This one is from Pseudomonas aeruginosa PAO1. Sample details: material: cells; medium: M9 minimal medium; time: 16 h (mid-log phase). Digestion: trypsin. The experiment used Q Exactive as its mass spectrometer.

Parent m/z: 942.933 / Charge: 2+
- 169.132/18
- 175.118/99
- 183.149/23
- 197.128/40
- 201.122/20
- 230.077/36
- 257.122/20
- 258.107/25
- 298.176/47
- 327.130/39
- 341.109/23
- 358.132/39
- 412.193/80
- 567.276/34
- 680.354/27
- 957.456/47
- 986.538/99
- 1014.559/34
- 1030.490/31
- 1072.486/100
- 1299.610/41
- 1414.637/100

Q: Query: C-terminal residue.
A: Arginine, written R.

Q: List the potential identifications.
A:
1) DNQIDNLDNYLNMFR (prob. 0.99)

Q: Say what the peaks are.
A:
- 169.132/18 [unknown]
- 175.118/99 [y1]
- 183.149/23 [unknown]
- 197.128/40 [unknown]
- 201.122/20 [unknown]
- 230.077/36 [b2]
- 257.122/20 [unknown]
- 258.107/25 [unknown]
- 298.176/47 [unknown]
- 327.130/39 [unknown]
- 341.109/23 [b3-NH3]
- 358.132/39 [b3]
- 412.193/80 [unknown]
- 567.276/34 [unknown]
- 680.354/27 [y5]
- 957.456/47 [y7]
- 986.538/99 [unknown]
- 1014.559/34 [unknown]
- 1030.490/31 [unknown]
- 1072.486/100 [y8]
- 1299.610/41 [y10]
- 1414.637/100 [y11]

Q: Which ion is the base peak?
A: The ion y8 accounts for m/z 1072.486: the last 8 residues (DNYLNMFR), charge 1+.

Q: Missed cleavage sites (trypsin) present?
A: None were missed.